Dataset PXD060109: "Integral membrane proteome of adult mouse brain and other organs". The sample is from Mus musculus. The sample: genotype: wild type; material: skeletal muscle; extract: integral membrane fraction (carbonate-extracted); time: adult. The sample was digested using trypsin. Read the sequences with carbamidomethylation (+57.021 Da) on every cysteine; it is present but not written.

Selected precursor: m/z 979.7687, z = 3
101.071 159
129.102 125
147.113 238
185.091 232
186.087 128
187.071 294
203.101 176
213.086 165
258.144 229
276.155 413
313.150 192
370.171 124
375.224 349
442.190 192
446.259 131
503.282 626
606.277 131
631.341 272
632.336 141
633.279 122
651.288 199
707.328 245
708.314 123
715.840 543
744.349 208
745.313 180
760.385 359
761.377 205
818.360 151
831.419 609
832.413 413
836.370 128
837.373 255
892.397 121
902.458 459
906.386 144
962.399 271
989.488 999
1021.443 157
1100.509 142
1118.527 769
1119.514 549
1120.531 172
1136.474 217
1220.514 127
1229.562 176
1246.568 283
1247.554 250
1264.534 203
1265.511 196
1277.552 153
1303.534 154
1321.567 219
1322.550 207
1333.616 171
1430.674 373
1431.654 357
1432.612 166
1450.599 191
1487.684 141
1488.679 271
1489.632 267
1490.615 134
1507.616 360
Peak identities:
| m/z | ion |
|---|---|
| 101.071 | imm Q |
| 129.102 | y1-H2O |
| 147.113 | y1 |
| 185.091 | int(PS) |
| 186.087 | int(GQ) |
| 187.071 | int(GQ[Deamidated]) |
| 203.101 | a2 |
| 213.086 | b2-H2O |
| 258.144 | y2-H2O |
| 276.155 | y2 |
| 313.150 | int(PSQ) |
| 370.171 | int(GPSQ) |
| 375.224 | y3 |
| 442.190 | int(PSQE) |
| 446.259 | y4 |
| 503.282 | y5 |
| 606.277 | int(PWHGQ) |
| 631.341 | y6 |
| 633.279 | b5-H2O |
| 651.288 | b5 |
| 707.328 | y14-NH3++ |
| 708.314 | b6 |
| 715.840 | y14++ |
| 744.349 | y15++ |
| 745.313 | b14-H2O++ |
| 760.385 | y7 |
| 818.360 | b7-H2O |
| 831.419 | y8 |
| 836.370 | b7 |
| 837.373 | y17++ |
| 892.397 | y18-H2O++ |
| 902.458 | y9 |
| 989.488 | y10 |
| 1021.443 | b9 |
| 1100.509 | y11-H2O |
| 1118.527 | y11 |
| 1136.474 | b10 |
| 1229.562 | y12-NH3 |
| 1264.534 | b11 |
| 1303.534 | b12-H2O |
| 1321.567 | b12 |
| 1322.550 | b26-H2O++ |
| 1333.616 | y13 |
| 1430.674 | y14 |
| 1450.599 | b13 |
| 1487.684 | y15 |
| 1507.616 | b14 |
Ranked matches:
* ETPWHGQGQDQGQ[Deamidated]GPSQESAAEQGAVEK, probability 0.60
* ETPWHGQGQDQ[Deamidated]GQGPSQESAAEQGAVEK, probability 0.40
Protein's organism: Mus musculus